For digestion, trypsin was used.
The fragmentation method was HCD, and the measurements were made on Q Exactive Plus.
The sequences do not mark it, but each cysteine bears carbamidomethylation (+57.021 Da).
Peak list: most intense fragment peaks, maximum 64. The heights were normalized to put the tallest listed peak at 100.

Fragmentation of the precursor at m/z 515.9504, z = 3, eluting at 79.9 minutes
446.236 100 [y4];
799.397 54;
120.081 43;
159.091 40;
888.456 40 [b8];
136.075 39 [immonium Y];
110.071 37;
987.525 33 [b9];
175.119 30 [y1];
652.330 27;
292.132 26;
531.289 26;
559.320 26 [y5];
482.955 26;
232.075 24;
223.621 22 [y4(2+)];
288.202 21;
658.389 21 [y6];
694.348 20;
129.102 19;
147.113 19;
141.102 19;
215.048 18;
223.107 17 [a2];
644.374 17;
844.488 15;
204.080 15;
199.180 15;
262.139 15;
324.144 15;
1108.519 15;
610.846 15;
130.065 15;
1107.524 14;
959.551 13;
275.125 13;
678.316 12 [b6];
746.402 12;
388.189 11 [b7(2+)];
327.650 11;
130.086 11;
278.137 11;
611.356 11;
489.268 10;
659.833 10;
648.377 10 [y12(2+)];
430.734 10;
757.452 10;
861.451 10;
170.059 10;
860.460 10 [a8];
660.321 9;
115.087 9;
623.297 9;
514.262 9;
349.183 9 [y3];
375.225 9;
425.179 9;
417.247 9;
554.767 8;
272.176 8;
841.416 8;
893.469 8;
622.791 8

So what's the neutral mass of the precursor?
From (m/z − 1.00728) × 3 we get 1544.829 Da.

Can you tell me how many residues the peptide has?
Number of residues: 14.

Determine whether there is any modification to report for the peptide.
None to report.

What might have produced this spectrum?
SYSRPSPLVLPSSR
Estimated confidence: high

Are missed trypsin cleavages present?
No.

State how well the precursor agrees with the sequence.
Calculation gives m/z 515.9510, hence an error of -1.1 ppm.

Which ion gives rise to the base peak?
The identity of the m/z 446.236 peak is y4: the last 4 residues (PSSR), charge 1+.